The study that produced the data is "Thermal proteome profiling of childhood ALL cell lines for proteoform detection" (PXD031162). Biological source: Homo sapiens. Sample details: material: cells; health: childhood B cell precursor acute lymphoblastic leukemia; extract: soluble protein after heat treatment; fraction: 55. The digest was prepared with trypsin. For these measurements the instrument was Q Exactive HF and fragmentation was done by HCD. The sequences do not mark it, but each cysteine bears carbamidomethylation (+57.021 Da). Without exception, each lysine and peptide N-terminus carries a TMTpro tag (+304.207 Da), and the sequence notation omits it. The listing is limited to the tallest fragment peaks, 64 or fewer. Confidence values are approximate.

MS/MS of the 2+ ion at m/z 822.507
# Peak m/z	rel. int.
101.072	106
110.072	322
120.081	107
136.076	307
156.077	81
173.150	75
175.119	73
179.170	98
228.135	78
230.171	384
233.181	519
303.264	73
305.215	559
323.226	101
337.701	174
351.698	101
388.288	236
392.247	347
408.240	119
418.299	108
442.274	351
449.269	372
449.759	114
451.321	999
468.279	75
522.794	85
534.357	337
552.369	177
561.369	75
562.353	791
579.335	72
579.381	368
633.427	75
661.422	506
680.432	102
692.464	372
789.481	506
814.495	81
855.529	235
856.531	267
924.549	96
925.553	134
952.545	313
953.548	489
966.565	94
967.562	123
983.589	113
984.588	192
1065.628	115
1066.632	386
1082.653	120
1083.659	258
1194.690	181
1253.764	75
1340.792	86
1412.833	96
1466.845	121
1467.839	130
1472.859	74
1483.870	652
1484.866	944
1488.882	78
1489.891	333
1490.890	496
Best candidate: SGIVQYLQK
Match confidence: 0.99
Modified residues: only the fixed ones
Elemental formula: C63[13C]14H128N14[15N]4O20
Calculated monoisotopic mass: 1642.9903 Da
Intensity explained: 44%
Backbone bonds with an ion: 8 of 8
Species: Homo sapiens
Measured neutral mass: 1642.999 Da
Order taken from the database: none
Peak assignments: 101.072 = Imm-Q | 136.076 = Imm-Y | 305.215 = cleaved tag | 392.247 = b(1) | 449.269 = b(2) | 451.321 = y(1) | 534.357 = a(3) | 561.369 = y(2)-H2O | 562.353 = b(3) | 579.381 = y(2) | 633.427 = a(4) | 661.422 = b(4) | 692.464 = y(3) | 789.481 = b(5) | 855.529 = y(4) | 924.549 = a(6) | 952.545 = b(6) | 966.565 = y(5)-NH3 | 983.589 = y(5) | 1065.628 = b(7) | 1082.653 = y(6)